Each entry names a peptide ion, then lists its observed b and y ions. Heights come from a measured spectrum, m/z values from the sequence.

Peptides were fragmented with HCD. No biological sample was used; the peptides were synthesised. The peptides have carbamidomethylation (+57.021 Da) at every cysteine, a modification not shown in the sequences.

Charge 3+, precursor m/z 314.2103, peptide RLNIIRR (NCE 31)
m/z 175.119 (I=100) [y1]
m/z 192.621 (I=2) [b3++]
m/z 222.656 (I=4) [y3++]
m/z 270.192 (I=22) [b2]
m/z 279.198 (I=7) [y4++]
m/z 331.220 (I=5) [y2]
m/z 336.219 (I=18) [y5++]
m/z 383.756 (I=5) [b6++]
m/z 384.235 (I=75) [b3]
m/z 392.761 (I=77) [y6++]
m/z 444.304 (I=7) [y3]
m/z 497.319 (I=24) [b4]
m/z 610.404 (I=8) [b5]

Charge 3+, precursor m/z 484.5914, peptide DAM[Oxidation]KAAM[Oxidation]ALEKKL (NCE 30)
m/z 132.102 (I=100) [y1]
m/z 187.071 (I=55) [b2]
m/z 194.650 (I=9) [y3++]
m/z 260.197 (I=63) [y2]
m/z 302.642 (I=6) [b6++]
m/z 315.713 (I=15) [y5++]
m/z 334.107 (I=17) [b3]
m/z 351.231 (I=18) [y6++]
m/z 376.159 (I=39) [b7++]
m/z 388.292 (I=41) [y3]
m/z 411.678 (I=17) [b8++]
m/z 424.749 (I=21) [y7++]
m/z 460.268 (I=16) [y8++]
m/z 495.786 (I=32) [y9++]
m/z 517.334 (I=61) [y4]
m/z 533.239 (I=10) [b5]
m/z 559.834 (I=43) [y10++]
m/z 604.276 (I=34) [b6]
m/z 630.419 (I=27) [y5]
m/z 633.351 (I=72) [y11++]
m/z 660.836 (I=23) [b12++]
m/z 668.870 (I=11) [y12++]
m/z 701.456 (I=44) [y6]
m/z 751.311 (I=11) [b7]
m/z 822.348 (I=16) [b8]
m/z 990.565 (I=9) [y9]

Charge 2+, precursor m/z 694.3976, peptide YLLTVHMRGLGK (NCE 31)
m/z 147.113 (I=34) [y1]
m/z 204.134 (I=17) [y2]
m/z 277.155 (I=85) [b2]
m/z 374.240 (I=8) [y4]
m/z 390.239 (I=14) [b3]
m/z 399.724 (I=16) [y7++]
m/z 449.258 (I=9) [y8++]
m/z 491.286 (I=19) [b4]
m/z 499.782 (I=40) [y9++]
m/z 530.341 (I=12) [y5]
m/z 536.292 (I=5) [b9++]
m/z 556.324 (I=84) [y10++]
m/z 590.355 (I=4) [b5]
m/z 592.834 (I=8) [b10++]
m/z 612.866 (I=27) [y11++]
m/z 621.345 (I=15) [b11++]
m/z 661.381 (I=35) [y6]
m/z 727.414 (I=9) [b6]
m/z 798.440 (I=100) [y7]
m/z 858.454 (I=5) [b7]
m/z 897.509 (I=57) [y8]
m/z 998.556 (I=77) [y9]
m/z 1111.641 (I=63) [y10]
m/z 1184.661 (I=7) [b10]
m/z 1241.682 (I=8) [b11]

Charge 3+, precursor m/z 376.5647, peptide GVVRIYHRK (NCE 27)
m/z 147.113 (I=2) [y1]
m/z 157.097 (I=7) [b2]
m/z 206.637 (I=2) [b4++]
m/z 220.640 (I=2) [y3++]
m/z 412.267 (I=5) [b4]
m/z 436.764 (I=8) [y6++]
m/z 440.273 (I=8) [y3]
m/z 486.299 (I=100) [y7++]
m/z 525.351 (I=4) [b5]
m/z 535.833 (I=3) [y8++]
m/z 603.336 (I=3) [y4]
m/z 716.420 (I=2) [y5]

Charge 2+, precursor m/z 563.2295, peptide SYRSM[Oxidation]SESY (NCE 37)
m/z 182.081 (I=100) [y1]
m/z 251.103 (I=15) [b2]
m/z 269.113 (I=55) [y2]
m/z 321.139 (I=3) [b5++]
m/z 364.655 (I=4) [b6++]
m/z 407.204 (I=15) [b3]
m/z 429.177 (I=1) [b7++]
m/z 472.693 (I=2) [b8++]
m/z 494.236 (I=10) [b4]
m/z 641.271 (I=24) [b5]
m/z 728.303 (I=21) [b6]
m/z 857.346 (I=40) [b7]
m/z 875.356 (I=4) [y7]
m/z 944.378 (I=15) [b8]

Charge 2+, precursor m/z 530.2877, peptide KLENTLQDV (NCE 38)
m/z 118.086 (I=96) [y1]
m/z 233.113 (I=100) [y2]
m/z 242.186 (I=14) [b2]
m/z 293.663 (I=3) [b5++]
m/z 361.172 (I=9) [y3]
m/z 371.229 (I=32) [b3]
m/z 485.272 (I=22) [b4]
m/z 586.320 (I=75) [b5]
m/z 699.404 (I=38) [b6]
m/z 827.462 (I=10) [b7]
m/z 942.489 (I=17) [b8]

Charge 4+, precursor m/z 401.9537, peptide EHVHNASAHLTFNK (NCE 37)
m/z 131.081 (I=5) [y2++]
m/z 147.113 (I=49) [y1]
m/z 255.140 (I=2) [y4++]
m/z 261.156 (I=100) [y2]
m/z 267.109 (I=77) [b2]
m/z 309.143 (I=16) [b5++]
m/z 344.662 (I=11) [b6++]
m/z 366.177 (I=54) [b3]
m/z 380.211 (I=9) [y6++]
m/z 388.178 (I=9) [b7++]
m/z 408.224 (I=37) [y3]
m/z 415.730 (I=4) [y7++]
m/z 459.246 (I=4) [y8++]
m/z 494.764 (I=2) [y9++]
m/z 503.236 (I=16) [b4]
m/z 509.272 (I=56) [y4]
m/z 617.279 (I=9) [b5]
m/z 622.356 (I=21) [y5]
m/z 688.316 (I=9) [b6]
m/z 759.415 (I=4) [y6]
m/z 775.348 (I=5) [b7]
m/z 846.385 (I=14) [b8]
m/z 917.484 (I=2) [y8]

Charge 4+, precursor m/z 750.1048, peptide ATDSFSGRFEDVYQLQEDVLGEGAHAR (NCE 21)
m/z 173.092 (I=52) [b2]
m/z 288.119 (I=10) [b3]
m/z 349.172 (I=3) [y7++]
m/z 375.151 (I=17) [b4]
m/z 405.714 (I=3) [y8++]
m/z 465.572 (I=3) [y13+++]
m/z 508.258 (I=7) [y14+++]
m/z 511.274 (I=7) [y5]
m/z 512.762 (I=7) [y10++]
m/z 522.219 (I=7) [b5]
m/z 549.746 (I=7) [b10++]
m/z 562.613 (I=28) [y15+++]
m/z 577.283 (I=17) [y11++]
m/z 607.260 (I=21) [b11++]
m/z 609.251 (I=3) [b6]
m/z 641.313 (I=52) [y12++]
m/z 656.794 (I=31) [b12++]
m/z 697.338 (I=21) [y7]
m/z 697.855 (I=62) [y13++]
m/z 738.326 (I=14) [b13++]
m/z 761.884 (I=52) [y14++]
m/z 797.056 (I=21) [y21+++]
m/z 802.355 (I=21) [b14++]
m/z 810.422 (I=10) [y8]
m/z 826.067 (I=59) [y22+++]
m/z 843.416 (I=52) [y15++]
m/z 858.897 (I=14) [b15++]
m/z 875.089 (I=31) [y23+++]
m/z 892.950 (I=7) [y16++]
m/z 904.100 (I=34) [y24+++]
m/z 942.442 (I=100) [y25+++]
m/z 950.463 (I=10) [y17++]
m/z 976.125 (I=3) [y26+++]
m/z 1213.512 (I=3) [b11]
m/z 1312.580 (I=10) [b12]

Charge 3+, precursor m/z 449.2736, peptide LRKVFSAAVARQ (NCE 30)
m/z 147.076 (I=33) [y1]
m/z 237.145 (I=7) [y4++]
m/z 249.182 (I=2) [b4++]
m/z 270.192 (I=7) [b2]
m/z 272.664 (I=3) [y5++]
m/z 303.178 (I=7) [y2]
m/z 322.716 (I=7) [b5++]
m/z 366.232 (I=6) [b6++]
m/z 374.215 (I=72) [y3]
m/z 398.287 (I=8) [b3]
m/z 401.750 (I=14) [b7++]
m/z 437.269 (I=10) [b8++]
m/z 473.283 (I=82) [y4]
m/z 497.356 (I=12) [b4]
m/z 544.320 (I=100) [y5]
m/z 615.357 (I=44) [y6]
m/z 644.424 (I=13) [b5]
m/z 702.389 (I=31) [y7]
m/z 731.456 (I=7) [b6]
m/z 802.493 (I=10) [b7]
m/z 849.458 (I=3) [y8]
m/z 873.531 (I=8) [b8]

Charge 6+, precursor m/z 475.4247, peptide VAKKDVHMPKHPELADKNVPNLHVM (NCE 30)
m/z 143.106 (I=4) [b4+++]
m/z 150.058 (I=67) [y1]
m/z 171.113 (I=37) [b2]
m/z 249.127 (I=36) [y2]
m/z 250.138 (I=6) [y4++]
m/z 299.208 (I=6) [b3]
m/z 307.160 (I=6) [y5++]
m/z 355.686 (I=60) [y6++]
m/z 386.186 (I=74) [y3]
m/z 389.732 (I=84) [b7++]
m/z 405.221 (I=9) [y7++]
m/z 424.573 (I=29) [b11+++]
m/z 427.303 (I=9) [b4]
m/z 455.252 (I=64) [b8++]
m/z 456.924 (I=8) [b12+++]
m/z 462.242 (I=68) [y8++]
m/z 493.926 (I=7) [y13+++]
m/z 499.270 (I=70) [y4]
m/z 499.938 (I=56) [b13+++]
m/z 503.779 (I=39) [b9++]
m/z 526.277 (I=33) [y14+++]
m/z 537.633 (I=27) [b14+++]
m/z 542.330 (I=76) [b5]
m/z 561.312 (I=83) [b15+++]
m/z 567.826 (I=29) [b10++]
m/z 583.803 (I=15) [y10++]
m/z 599.654 (I=47) [b16+++]
m/z 613.313 (I=58) [y5]
m/z 619.322 (I=16) [y11++]
m/z 636.356 (I=60) [b11++]
m/z 642.352 (I=64) [b17+++]
m/z 647.012 (I=9) [y17+++]
m/z 675.864 (I=11) [y12++]
m/z 680.367 (I=32) [b18+++]
m/z 710.365 (I=100) [y6]
m/z 713.389 (I=18) [b19+++]
m/z 740.385 (I=14) [y13++]
m/z 749.403 (I=12) [b13++]
m/z 778.457 (I=18) [b7]
m/z 821.449 (I=9) [b22+++]
m/z 841.464 (I=9) [b15++]
m/z 850.442 (I=8) [y22+++]
m/z 898.977 (I=32) [b16++]
m/z 909.497 (I=18) [b8]

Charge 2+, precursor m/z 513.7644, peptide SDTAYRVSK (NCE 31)
m/z 147.113 (I=18) [y1]
m/z 203.066 (I=46) [b2]
m/z 234.145 (I=17) [y2]
m/z 304.114 (I=24) [b3]
m/z 333.213 (I=5) [y3]
m/z 347.661 (I=2) [b6++]
m/z 362.211 (I=5) [y6++]
m/z 375.151 (I=5) [b4]
m/z 412.735 (I=100) [y7++]
m/z 470.248 (I=23) [y8++]
m/z 489.314 (I=13) [y4]
m/z 652.378 (I=61) [y5]
m/z 694.315 (I=14) [b6]
m/z 723.415 (I=55) [y6]
m/z 793.384 (I=14) [b7]
m/z 824.462 (I=54) [y7]
m/z 880.416 (I=17) [b8]
m/z 939.489 (I=6) [y8]

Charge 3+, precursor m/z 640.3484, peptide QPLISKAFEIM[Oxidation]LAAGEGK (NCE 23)
m/z 204.134 (I=25) [y2]
m/z 390.198 (I=17) [y4]
m/z 396.700 (I=33) [y8++]
m/z 453.242 (I=33) [y9++]
m/z 461.235 (I=50) [y5]
m/z 532.273 (I=83) [y6]
m/z 645.357 (I=92) [y7]
m/z 690.863 (I=17) [y13++]
m/z 734.379 (I=100) [y14++]
m/z 790.921 (I=25) [y15++]
m/z 792.392 (I=75) [y8]
m/z 847.463 (I=33) [y16++]
m/z 905.476 (I=17) [y9]

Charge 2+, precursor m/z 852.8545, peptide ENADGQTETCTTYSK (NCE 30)
m/z 147.113 (I=6) [y1]
m/z 234.145 (I=34) [y2]
m/z 244.093 (I=37) [b2]
m/z 315.130 (I=6) [b3]
m/z 397.208 (I=32) [y3]
m/z 498.256 (I=13) [y4]
m/z 599.304 (I=22) [y5]
m/z 615.237 (I=8) [b6]
m/z 759.334 (I=26) [y6]
m/z 860.382 (I=61) [y7]
m/z 989.424 (I=75) [y8]
m/z 1090.472 (I=100) [y9]
m/z 1275.552 (I=63) [y11]
m/z 1390.579 (I=35) [y12]
m/z 1461.616 (I=11) [y13]